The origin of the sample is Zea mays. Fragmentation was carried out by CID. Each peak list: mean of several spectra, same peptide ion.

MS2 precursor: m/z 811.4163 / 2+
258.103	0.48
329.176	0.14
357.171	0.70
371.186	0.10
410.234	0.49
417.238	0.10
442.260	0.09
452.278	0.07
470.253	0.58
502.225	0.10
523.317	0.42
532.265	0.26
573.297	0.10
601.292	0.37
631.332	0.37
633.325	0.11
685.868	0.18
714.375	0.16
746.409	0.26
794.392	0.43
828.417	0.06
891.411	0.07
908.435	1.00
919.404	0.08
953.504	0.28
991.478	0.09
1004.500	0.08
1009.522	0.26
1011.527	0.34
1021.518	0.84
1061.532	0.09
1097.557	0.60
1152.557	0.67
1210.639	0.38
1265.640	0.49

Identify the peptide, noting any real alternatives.
DAAVLMLNYVDEIR
Conf.: 0.99

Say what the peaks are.
mz,ion
417.24,y3
532.27,y4
631.33,y5
794.39,y6
908.44,y7
1021.52,y8
1152.56,y9
1265.64,y10
633.33,y10^2+
258.10,b3
357.17,b4
470.25,b5
601.29,b6
714.38,b7
828.42,b8
991.48,b9
891.41,y7-17
329.18,a4
442.26,a5
573.30,a6